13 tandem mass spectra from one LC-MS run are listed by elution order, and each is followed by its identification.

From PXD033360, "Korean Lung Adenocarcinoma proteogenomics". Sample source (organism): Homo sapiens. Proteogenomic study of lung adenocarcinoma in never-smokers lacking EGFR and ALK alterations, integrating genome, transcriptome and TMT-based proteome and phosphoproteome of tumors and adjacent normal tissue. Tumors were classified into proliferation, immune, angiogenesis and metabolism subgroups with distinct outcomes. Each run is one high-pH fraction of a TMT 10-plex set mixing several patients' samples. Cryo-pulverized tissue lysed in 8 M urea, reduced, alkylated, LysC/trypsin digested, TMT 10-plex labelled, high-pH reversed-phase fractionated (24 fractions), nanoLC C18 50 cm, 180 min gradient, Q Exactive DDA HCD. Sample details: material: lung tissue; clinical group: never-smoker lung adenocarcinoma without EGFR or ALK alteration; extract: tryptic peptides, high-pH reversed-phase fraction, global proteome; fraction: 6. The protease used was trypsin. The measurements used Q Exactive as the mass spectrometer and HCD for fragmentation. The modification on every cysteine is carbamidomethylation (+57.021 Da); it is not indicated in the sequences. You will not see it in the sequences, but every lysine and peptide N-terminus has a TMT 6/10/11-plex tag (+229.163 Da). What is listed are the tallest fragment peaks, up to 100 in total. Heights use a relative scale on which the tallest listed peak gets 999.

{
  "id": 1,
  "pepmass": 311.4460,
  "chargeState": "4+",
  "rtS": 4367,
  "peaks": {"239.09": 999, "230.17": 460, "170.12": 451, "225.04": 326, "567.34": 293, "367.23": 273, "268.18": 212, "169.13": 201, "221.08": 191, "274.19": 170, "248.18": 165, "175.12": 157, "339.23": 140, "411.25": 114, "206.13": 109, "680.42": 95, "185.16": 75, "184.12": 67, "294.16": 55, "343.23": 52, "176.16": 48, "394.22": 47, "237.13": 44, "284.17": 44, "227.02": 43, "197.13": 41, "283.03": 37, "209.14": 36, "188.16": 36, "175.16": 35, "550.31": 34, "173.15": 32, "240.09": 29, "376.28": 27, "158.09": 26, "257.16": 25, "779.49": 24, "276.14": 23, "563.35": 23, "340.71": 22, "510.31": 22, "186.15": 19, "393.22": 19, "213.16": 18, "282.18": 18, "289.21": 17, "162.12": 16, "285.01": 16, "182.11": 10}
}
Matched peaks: 175.12 -> y1 +R; 274.19 -> y2 +V; 411.25 -> y3 +H; 206.13 -> y3(2+); 510.31 -> y4 +V; 567.34 -> y5 +G; 284.17 -> y5(2+); 680.42 -> y6 +I; 340.71 -> y6(2+); 779.49 -> y7 +V; 367.23 -> b1 +H; 184.12 -> b1(2+); 563.35 -> b3 +PV; 282.18 -> b3(2+); 158.09 -> y1-NH3; 257.16 -> y2-NH3; 394.22 -> y3-NH3; 550.31 -> y5-NH3; 339.23 -> a1; 294.16 -> int(GVH); 393.22 -> int(GVHV); 230.17 -> cleaved tag
Call: HPVIGVHVR
Est. probability: 0.99

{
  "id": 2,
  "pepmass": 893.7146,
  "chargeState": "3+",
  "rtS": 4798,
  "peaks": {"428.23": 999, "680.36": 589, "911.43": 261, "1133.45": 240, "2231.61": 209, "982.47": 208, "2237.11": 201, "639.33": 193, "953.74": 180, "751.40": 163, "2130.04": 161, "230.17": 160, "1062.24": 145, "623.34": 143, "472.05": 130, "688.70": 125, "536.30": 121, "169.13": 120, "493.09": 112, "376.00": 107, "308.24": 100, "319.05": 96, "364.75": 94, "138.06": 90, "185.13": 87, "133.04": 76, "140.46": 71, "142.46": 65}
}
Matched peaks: 536.30 -> y2 +CK; 623.34 -> y3 +S; 680.36 -> y4 +G; 751.40 -> y5 +A; 911.43 -> y6 +C; 982.47 -> y7 +A; 428.23 -> b2-CH4SO; 639.33 -> b4-CH4SO; 1133.45 -> b8-CH4SO; 133.04 -> C(cam) immonium; 230.17 -> cleaved tag
Call: M(+15.99)DPNCSCSPVGSCACAGSCK
Est. probability: 0.90

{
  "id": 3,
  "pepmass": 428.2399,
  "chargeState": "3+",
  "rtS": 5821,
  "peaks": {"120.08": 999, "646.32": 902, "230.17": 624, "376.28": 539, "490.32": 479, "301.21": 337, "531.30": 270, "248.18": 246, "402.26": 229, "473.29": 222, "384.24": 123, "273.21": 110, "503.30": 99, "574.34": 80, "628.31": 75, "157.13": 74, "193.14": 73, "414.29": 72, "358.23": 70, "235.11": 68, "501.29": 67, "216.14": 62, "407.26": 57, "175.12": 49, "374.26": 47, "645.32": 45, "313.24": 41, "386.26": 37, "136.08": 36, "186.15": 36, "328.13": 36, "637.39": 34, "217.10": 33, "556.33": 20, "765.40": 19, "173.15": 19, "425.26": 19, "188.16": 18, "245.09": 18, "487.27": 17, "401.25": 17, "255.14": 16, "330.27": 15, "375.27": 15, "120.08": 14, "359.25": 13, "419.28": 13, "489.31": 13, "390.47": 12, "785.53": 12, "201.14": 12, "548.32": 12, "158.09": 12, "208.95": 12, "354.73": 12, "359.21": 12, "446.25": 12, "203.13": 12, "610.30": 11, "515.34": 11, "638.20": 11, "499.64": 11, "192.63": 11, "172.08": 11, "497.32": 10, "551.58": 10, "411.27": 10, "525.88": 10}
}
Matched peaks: 376.28 -> y1 +K; 490.32 -> y2 +N; 637.39 -> y3 +F; 301.21 -> b1 +A; 402.26 -> b2 +T; 531.30 -> b3 +E; 646.32 -> b4 +D; 359.25 -> y1-NH3; 473.29 -> y2-NH3; 384.24 -> b2-H2O; 628.31 -> b4-H2O; 273.21 -> a1; 374.26 -> a2; 503.30 -> a3; 120.08 -> F immonium; 230.17 -> cleaved tag
Call: ATEDFNK
Est. probability: 0.98

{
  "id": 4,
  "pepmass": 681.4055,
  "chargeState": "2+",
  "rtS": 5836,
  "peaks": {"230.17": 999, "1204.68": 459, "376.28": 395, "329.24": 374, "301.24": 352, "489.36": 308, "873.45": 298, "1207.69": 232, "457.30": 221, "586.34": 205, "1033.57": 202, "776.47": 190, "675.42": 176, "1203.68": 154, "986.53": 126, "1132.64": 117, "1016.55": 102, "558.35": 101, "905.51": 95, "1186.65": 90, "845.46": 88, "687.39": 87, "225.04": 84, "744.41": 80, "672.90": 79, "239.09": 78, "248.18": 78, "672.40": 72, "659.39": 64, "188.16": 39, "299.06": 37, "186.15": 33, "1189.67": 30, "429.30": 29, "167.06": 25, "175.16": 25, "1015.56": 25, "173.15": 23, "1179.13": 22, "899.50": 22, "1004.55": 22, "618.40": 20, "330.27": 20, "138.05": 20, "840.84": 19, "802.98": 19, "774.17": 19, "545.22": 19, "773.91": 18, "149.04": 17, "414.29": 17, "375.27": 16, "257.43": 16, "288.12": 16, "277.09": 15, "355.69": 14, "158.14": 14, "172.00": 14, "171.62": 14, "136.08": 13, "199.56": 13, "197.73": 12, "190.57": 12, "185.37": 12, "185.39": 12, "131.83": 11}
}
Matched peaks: 376.28 -> y1 +K; 489.36 -> y2 +I; 618.40 -> y3 +E; 675.42 -> y4 +G; 776.47 -> y5 +T; 905.51 -> y6 +E; 1033.57 -> y7 +Q; 329.24 -> b1 +V; 457.30 -> b2 +Q; 586.34 -> b3 +E; 687.39 -> b4 +T; 744.41 -> b5 +G; 873.45 -> b6 +E; 986.53 -> b7 +I; 1015.56 -> y7-H2O; 1016.55 -> y7-NH3; 301.24 -> a1; 429.30 -> a2; 558.35 -> a3; 659.39 -> a4; 845.46 -> a6; 672.40 -> prec-H2O(2+); 672.90 -> prec-NH3(2+); 288.12 -> int(ETG); 230.17 -> cleaved tag
Call: VQETGEIK
Est. probability: 0.99

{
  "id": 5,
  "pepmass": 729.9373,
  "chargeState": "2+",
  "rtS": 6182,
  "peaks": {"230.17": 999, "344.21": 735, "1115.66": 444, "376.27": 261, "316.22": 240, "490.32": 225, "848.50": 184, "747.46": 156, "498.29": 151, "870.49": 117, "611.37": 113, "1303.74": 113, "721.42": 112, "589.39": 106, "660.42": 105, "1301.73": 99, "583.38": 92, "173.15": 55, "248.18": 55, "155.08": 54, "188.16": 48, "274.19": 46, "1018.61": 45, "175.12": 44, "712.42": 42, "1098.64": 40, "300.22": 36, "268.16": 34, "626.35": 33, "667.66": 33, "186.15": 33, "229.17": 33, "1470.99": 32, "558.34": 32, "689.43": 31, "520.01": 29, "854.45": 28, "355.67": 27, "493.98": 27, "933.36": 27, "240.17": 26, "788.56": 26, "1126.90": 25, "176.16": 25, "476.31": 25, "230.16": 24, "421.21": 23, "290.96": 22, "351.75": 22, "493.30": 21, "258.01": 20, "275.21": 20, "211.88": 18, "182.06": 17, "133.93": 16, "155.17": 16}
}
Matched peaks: 376.27 -> y1 +K; 490.32 -> y2 +N; 589.39 -> y3 +V; 660.42 -> y4 +A; 747.46 -> y5 +S; 848.50 -> y6 +T; 1018.61 -> y8 +GI; 1115.66 -> y9 +P; 558.34 -> y9(2+); 344.21 -> b1 +N; 498.29 -> b3 +PG; 611.37 -> b4 +I; 712.42 -> b5 +T; 870.49 -> b7 +SA; 1098.64 -> y9-NH3; 316.22 -> a1; 583.38 -> a4; 721.42 -> prec-NH3(2+); 155.08 -> int(PG); 268.16 -> int(PGI); 230.17 -> cleaved tag
Call: NPGITSAVNK
Est. probability: 0.99

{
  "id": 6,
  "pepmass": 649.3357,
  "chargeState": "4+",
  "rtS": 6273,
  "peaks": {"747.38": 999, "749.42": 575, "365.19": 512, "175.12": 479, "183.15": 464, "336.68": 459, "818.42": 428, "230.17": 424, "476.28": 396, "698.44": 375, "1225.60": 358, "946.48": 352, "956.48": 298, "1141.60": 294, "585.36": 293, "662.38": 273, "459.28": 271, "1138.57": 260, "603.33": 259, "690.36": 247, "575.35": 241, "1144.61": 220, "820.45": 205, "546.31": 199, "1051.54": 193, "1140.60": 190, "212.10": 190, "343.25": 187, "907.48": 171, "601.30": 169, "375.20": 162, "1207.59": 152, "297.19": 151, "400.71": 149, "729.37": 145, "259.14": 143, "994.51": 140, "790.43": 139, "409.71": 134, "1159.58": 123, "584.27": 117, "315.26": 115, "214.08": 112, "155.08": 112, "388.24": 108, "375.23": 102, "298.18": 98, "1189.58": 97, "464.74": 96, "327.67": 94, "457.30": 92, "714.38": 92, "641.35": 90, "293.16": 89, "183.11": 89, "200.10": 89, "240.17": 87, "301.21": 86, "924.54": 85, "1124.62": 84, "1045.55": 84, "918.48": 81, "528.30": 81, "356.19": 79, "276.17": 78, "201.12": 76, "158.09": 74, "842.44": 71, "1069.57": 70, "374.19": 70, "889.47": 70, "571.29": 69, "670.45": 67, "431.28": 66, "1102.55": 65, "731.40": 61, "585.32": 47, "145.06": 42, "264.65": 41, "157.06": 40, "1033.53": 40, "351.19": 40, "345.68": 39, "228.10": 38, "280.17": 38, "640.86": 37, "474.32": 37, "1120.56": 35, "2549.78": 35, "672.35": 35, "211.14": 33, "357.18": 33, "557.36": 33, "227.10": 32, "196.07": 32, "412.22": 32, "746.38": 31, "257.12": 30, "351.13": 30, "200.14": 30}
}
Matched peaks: 175.12 -> y1 +R; 276.17 -> y2 +T; 375.23 -> y3 +V; 476.28 -> y4 +T; 575.35 -> y5 +V; 662.38 -> y6 +S; 749.42 -> y7 +S; 820.45 -> y8 +A; 907.48 -> y9 +S; 994.51 -> y10 +S; 1051.54 -> y11 +G; 1138.57 -> y12 +S; 1225.60 -> y13 +S; 301.21 -> b1 +A; 388.24 -> b2 +S; 459.28 -> b3 +A; 546.31 -> b4 +S; 603.33 -> b5 +G; 690.36 -> b6 +S; 747.38 -> b7 +G; 818.42 -> b8 +A; 946.48 -> b9 +Q; 1045.55 -> b10 +V; 1159.58 -> b12 +GG; 158.09 -> y1-NH3; 259.14 -> y2-NH3; 731.40 -> y7-H2O; 889.47 -> y9-H2O; 1033.53 -> y11-H2O; 1120.56 -> y12-H2O; 1207.59 -> y13-H2O; 528.30 -> b4-H2O; 585.32 -> b5-H2O; 672.35 -> b6-H2O; 729.37 -> b7-H2O; 431.28 -> a3; 790.43 -> a8; 918.48 -> a9; 145.06 -> int(SG); 155.08 -> int(GP); 183.11 -> int(IS-H2O); 183.15 -> int(PI-CO); 200.10 -> int(AQ); 201.12 -> int(IS); 211.14 -> int(PI); 212.10 -> int(GGP); 257.12 -> int(GAQ); 280.17 -> int(PIS-H2O); 298.18 -> int(PIS); 230.17 -> cleaved tag
Call: ASASGSGAQVGGPISSGSSASSVTVTR
Est. probability: 0.99

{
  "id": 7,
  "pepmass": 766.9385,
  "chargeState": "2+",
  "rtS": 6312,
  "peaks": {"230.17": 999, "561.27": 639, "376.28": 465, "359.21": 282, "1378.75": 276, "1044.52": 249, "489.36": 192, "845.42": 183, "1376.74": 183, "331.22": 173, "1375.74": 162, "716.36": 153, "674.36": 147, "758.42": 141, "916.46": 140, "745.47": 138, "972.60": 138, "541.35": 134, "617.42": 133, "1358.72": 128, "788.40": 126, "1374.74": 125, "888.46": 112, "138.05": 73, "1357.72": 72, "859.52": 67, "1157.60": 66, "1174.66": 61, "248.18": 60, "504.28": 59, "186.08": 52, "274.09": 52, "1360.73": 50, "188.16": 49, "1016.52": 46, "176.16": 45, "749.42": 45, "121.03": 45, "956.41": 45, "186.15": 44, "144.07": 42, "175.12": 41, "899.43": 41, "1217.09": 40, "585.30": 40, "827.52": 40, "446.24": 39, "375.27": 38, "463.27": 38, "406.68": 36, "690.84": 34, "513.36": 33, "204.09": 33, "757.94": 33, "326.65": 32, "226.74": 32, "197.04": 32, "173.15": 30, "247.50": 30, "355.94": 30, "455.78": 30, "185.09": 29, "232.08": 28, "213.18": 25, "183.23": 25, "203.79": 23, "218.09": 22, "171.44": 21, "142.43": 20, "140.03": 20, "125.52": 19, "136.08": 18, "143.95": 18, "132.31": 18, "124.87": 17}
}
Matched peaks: 376.28 -> y1 +K; 489.36 -> y2 +I; 617.42 -> y3 +Q; 745.47 -> y5 +GA; 859.52 -> y6 +N; 972.60 -> y7 +L; 1174.66 -> y9 +SD; 359.21 -> b1 +E; 446.24 -> b2 +S; 561.27 -> b3 +D; 674.36 -> b4 +L; 788.40 -> b5 +N; 845.42 -> b6 +G; 916.46 -> b7 +A; 1044.52 -> b8 +Q; 1157.60 -> b9 +I; 899.43 -> b7-NH3; 331.22 -> a1; 888.46 -> a7; 1016.52 -> a8; 757.94 -> prec-H2O(2+); 758.42 -> prec-NH3(2+); 230.17 -> cleaved tag
Call: ESDLNGAQIK
Est. probability: 0.99

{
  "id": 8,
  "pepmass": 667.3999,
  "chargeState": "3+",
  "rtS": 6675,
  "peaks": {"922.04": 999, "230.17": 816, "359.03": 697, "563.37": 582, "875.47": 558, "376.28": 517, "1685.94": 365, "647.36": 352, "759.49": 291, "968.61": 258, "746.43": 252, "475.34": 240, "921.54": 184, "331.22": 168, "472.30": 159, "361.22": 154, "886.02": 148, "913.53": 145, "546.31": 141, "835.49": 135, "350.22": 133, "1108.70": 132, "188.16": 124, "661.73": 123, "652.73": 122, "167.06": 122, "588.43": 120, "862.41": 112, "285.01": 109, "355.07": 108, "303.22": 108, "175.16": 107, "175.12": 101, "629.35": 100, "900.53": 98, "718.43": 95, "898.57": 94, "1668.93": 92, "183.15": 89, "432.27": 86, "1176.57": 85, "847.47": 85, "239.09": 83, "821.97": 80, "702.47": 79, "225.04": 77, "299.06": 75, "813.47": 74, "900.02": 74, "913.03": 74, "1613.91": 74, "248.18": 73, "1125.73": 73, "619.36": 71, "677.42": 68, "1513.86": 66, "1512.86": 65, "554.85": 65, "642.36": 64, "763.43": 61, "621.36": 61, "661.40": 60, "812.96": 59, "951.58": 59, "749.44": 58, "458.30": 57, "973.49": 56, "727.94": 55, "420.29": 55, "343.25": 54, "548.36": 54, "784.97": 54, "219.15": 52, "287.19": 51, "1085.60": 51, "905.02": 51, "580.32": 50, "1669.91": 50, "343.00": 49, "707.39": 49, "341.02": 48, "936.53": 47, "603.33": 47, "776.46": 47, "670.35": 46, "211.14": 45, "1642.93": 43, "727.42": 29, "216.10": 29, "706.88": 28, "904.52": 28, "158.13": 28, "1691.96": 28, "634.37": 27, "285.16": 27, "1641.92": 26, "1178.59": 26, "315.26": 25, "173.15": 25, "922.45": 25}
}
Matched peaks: 376.28 -> y1 +K; 475.34 -> y2 +V; 588.43 -> y3 +L; 702.47 -> y4 +N; 759.49 -> y5 +G; 458.30 -> y6(2+) +R; 1125.73 -> y8 +PL; 563.37 -> y8(2+); 677.42 -> y10(2+) +VE; 727.94 -> y11(2+) +T; 784.97 -> y12(2+) +N; 835.49 -> y13(2+) +T; 331.22 -> b1 +T; 432.27 -> b2 +T; 546.31 -> b3 +N; 647.36 -> b4 +T; 746.43 -> b5 +V; 875.47 -> b6 +E; 1085.60 -> b8 +PL; 621.36 -> b9(2+) +R; 706.88 -> b11(2+) +GN; 763.43 -> b12(2+) +L; 812.96 -> b13(2+) +V; 898.57 -> y6-NH3; 1108.70 -> y8-NH3; 554.85 -> y8-NH3(2+); 776.46 -> y12-NH3(2+); 629.35 -> b4-H2O; 303.22 -> a1; 619.36 -> a4; 718.43 -> a5; 847.47 -> a6; 661.40 -> prec-H2O(3+); 661.73 -> prec-NH3(3+); 285.16 -> int(GNL); 230.17 -> cleaved tag; 707.39 -> b11(2+) 13C; 813.47 -> b13(2+) 13C
Call: TTNTVEPLRGNLVK
Est. probability: 0.99

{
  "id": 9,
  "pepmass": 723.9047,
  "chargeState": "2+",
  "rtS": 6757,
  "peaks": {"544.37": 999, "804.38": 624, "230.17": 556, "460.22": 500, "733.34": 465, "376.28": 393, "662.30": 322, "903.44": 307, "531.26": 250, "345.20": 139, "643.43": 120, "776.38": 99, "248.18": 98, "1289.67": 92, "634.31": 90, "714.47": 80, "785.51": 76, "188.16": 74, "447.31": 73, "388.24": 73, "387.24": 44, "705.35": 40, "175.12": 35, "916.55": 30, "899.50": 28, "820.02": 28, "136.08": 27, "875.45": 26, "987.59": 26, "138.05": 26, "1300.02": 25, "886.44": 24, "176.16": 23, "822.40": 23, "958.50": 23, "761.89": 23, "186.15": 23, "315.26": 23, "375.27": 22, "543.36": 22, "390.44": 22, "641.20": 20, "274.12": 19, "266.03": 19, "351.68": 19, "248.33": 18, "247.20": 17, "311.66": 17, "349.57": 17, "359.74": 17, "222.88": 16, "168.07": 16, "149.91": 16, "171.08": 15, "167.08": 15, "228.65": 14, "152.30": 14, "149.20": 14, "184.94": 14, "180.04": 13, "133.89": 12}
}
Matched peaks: 376.28 -> y1 +K; 447.31 -> y2 +A; 544.37 -> y3 +P; 643.43 -> y4 +V; 714.47 -> y5 +A; 785.51 -> y6 +A; 916.55 -> y7 +M; 987.59 -> y8 +A; 345.20 -> b1 +D; 460.22 -> b2 +D; 531.26 -> b3 +A; 662.30 -> b4 +M; 733.34 -> b5 +A; 804.38 -> b6 +A; 903.44 -> b7 +V; 634.31 -> a4; 705.35 -> a5; 776.38 -> a6; 875.45 -> a7; 274.12 -> int(AMA); 230.17 -> cleaved tag
Call: DDAMAAVPAK
Est. probability: 0.99

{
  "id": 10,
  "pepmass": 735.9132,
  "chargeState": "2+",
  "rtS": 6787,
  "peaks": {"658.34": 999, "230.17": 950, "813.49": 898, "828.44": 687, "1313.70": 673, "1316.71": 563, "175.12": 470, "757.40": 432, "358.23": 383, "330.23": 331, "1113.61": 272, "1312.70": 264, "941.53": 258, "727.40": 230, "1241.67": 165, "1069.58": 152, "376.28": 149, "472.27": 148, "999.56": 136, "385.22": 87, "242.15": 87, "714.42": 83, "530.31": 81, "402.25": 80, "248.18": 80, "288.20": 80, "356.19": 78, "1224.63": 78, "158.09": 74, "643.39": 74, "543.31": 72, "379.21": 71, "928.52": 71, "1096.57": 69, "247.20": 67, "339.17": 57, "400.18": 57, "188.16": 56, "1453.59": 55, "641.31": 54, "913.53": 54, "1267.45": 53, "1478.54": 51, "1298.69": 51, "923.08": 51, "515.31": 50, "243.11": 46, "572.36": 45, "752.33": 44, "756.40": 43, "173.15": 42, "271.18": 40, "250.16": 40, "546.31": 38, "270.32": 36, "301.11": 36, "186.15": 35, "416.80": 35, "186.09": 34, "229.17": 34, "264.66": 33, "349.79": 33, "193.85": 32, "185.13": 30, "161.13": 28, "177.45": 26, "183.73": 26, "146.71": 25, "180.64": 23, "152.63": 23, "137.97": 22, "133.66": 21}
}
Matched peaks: 175.12 -> y1 +R; 288.20 -> y2 +L; 402.25 -> y3 +N; 530.31 -> y4 +Q; 643.39 -> y5 +L; 714.42 -> y6 +A; 813.49 -> y7 +V; 928.52 -> y8 +D; 999.56 -> y9 +A; 1113.61 -> y10 +N; 358.23 -> b1 +Q; 472.27 -> b2 +N; 543.31 -> b3 +A; 658.34 -> b4 +D; 757.40 -> b5 +V; 828.44 -> b6 +A; 941.53 -> b7 +L; 1069.58 -> b8 +Q; 158.09 -> y1-NH3; 271.18 -> y2-NH3; 385.22 -> y3-NH3; 1096.57 -> y10-NH3; 641.31 -> b4-NH3; 330.23 -> a1; 515.31 -> a3; 913.53 -> a7; 727.40 -> prec-NH3(2+); 185.13 -> int(AL); 186.09 -> int(NA); 242.15 -> int(LQ); 243.11 -> int(QN); 301.11 -> int(NAD); 356.19 -> int(LQN); 400.18 -> int(NADV); 230.17 -> cleaved tag
Call: QNADVALQNLR
Est. probability: 0.99

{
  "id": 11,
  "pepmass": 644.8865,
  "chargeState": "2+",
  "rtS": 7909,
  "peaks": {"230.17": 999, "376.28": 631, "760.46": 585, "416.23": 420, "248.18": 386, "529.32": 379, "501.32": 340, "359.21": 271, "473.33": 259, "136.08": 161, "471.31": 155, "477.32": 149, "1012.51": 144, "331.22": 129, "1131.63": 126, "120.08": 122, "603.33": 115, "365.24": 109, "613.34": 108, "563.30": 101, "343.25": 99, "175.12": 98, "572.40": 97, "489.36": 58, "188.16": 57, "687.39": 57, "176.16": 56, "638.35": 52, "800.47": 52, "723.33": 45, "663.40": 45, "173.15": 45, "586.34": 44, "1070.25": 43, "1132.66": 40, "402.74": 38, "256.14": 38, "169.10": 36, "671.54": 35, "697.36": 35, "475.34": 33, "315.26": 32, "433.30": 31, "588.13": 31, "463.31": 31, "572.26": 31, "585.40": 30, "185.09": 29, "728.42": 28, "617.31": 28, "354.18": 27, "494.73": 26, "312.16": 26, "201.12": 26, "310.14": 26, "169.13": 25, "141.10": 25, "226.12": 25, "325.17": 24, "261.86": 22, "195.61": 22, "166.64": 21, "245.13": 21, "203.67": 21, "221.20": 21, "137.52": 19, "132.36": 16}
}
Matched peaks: 376.28 -> y1 +K; 477.32 -> y2 +T; 663.40 -> y3 +W; 760.46 -> y4 +P; 359.21 -> b1 +E; 416.23 -> b2 +G; 529.32 -> b3 +I; 331.22 -> a1; 501.32 -> a3; 230.17 -> cleaved tag
Call: EGIPWTK
Est. probability: 0.98

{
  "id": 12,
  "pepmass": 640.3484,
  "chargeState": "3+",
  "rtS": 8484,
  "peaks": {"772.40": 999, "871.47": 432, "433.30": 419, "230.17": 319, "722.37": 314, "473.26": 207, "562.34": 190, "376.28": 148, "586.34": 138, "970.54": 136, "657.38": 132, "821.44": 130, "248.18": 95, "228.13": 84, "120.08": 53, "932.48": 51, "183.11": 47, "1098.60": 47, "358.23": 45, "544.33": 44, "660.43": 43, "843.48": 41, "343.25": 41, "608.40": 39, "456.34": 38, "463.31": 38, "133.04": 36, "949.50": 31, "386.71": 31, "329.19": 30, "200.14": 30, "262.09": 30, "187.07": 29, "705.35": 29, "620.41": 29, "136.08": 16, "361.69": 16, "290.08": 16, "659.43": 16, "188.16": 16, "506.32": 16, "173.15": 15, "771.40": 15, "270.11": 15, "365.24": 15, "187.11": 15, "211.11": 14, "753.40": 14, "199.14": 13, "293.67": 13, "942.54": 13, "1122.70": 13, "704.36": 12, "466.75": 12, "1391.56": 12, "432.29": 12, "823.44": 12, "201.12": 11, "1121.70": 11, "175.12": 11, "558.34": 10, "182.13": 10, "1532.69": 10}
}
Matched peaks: 376.28 -> y1 +K; 433.30 -> y2 +G; 562.34 -> y3 +E; 722.37 -> y4 +C; 361.69 -> y4(2+); 821.44 -> y5 +V; 949.50 -> y6 +Q; 358.23 -> b1 +Q; 473.26 -> b2 +D; 586.34 -> b3 +L; 657.38 -> b4 +A; 772.40 -> b5 +D; 871.47 -> b6 +V; 970.54 -> b7 +V; 1098.60 -> b8 +Q; 544.33 -> y3-H2O; 704.36 -> y4-H2O; 705.35 -> y4-NH3; 932.48 -> y6-NH3; 558.34 -> a3; 843.48 -> a6; 942.54 -> a7; 187.07 -> int(AD); 199.14 -> int(VV); 200.14 -> int(VQ-CO); 228.13 -> int(VQ); 262.09 -> int(CE-CO); 290.08 -> int(CE); 133.04 -> C(cam) immonium; 230.17 -> cleaved tag
Call: QDLADVVQVCEGK
Est. probability: 0.99

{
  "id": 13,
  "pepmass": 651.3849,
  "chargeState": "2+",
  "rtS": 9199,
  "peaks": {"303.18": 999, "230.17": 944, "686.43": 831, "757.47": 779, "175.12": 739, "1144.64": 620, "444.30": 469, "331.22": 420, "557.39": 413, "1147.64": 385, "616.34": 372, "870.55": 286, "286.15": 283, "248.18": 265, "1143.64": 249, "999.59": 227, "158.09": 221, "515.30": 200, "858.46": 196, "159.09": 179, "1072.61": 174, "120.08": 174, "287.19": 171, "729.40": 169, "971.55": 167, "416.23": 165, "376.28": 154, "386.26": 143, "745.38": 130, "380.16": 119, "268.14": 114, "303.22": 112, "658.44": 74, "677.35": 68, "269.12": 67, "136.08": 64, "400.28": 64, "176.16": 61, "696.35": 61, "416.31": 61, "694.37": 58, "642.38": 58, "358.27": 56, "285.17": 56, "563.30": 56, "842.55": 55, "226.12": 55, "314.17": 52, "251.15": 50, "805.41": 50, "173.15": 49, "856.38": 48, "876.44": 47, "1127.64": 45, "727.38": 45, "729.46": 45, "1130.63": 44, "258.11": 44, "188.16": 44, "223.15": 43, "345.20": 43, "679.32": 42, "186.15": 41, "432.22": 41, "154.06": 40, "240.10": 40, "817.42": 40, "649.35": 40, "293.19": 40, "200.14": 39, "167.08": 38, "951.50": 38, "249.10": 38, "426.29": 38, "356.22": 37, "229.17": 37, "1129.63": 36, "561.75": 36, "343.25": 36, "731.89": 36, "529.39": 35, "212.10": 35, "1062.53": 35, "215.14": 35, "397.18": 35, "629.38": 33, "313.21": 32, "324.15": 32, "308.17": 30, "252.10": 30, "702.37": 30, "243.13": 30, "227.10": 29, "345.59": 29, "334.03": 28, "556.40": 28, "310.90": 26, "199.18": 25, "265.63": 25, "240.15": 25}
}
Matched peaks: 175.12 -> y1 +R; 303.18 -> y2 +Q; 432.22 -> y3 +E; 616.34 -> y5 +AL; 745.38 -> y6 +E; 858.46 -> y7 +L; 971.55 -> y8 +L; 331.22 -> b1 +T; 444.30 -> b2 +L; 557.39 -> b3 +L; 686.43 -> b4 +E; 757.47 -> b5 +A; 870.55 -> b6 +L; 999.59 -> b7 +E; 1127.64 -> b8 +Q; 158.09 -> y1-NH3; 285.17 -> y2-H2O; 286.15 -> y2-NH3; 727.38 -> y6-H2O; 426.29 -> b2-H2O; 303.22 -> a1; 416.31 -> a2; 529.39 -> a3; 842.55 -> a6; 642.38 -> prec-H2O(2+); 215.14 -> int(LE-CO); 240.10 -> int(EQ-H2O); 243.13 -> int(LE); 258.11 -> int(EQ); 314.17 -> int(LEA); 356.22 -> int(LLE); 230.17 -> cleaved tag
Call: TLLEALEQR
Est. probability: 0.99